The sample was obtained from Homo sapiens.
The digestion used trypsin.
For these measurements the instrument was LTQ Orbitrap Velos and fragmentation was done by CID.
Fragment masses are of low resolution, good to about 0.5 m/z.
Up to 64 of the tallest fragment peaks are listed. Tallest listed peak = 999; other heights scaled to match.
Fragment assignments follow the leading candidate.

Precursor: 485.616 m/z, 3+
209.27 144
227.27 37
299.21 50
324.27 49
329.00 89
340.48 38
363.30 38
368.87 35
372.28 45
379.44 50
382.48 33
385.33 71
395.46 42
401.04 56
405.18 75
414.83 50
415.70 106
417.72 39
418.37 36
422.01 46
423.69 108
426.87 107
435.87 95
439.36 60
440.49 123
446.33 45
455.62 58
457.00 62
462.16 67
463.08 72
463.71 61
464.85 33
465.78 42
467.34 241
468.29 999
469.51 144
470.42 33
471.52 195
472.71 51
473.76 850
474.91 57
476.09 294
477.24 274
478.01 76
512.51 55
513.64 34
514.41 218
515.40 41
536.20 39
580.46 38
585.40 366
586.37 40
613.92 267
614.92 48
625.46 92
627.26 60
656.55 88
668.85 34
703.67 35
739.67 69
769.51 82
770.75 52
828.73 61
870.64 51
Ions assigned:
329.00  y6++
372.28  y7++
385.33  y3
415.70  y8++
426.87  b9-H2O++
435.87  b9++
471.52  b10++
512.51  b5
514.41  y4
515.40  y4 isotope
585.40  y5
586.37  y5 isotope
613.92  b12++
625.46  b6
656.55  y6
870.64  b9
Proposed peptide: GKNVIISSAAERPL (99%)
Modified residues: none
Chemical formula: C63H111N19O20
Monoisotopic mass: 1453.8253 Da
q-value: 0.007
From protein: Ribonuclease P protein subunit p30 (RPP30, P78346)
Measured neutral mass: 1453.826 Da
Cleavage: one end was not made by the enzyme
Residues whose order the peaks leave open: G1-I5, P13-L14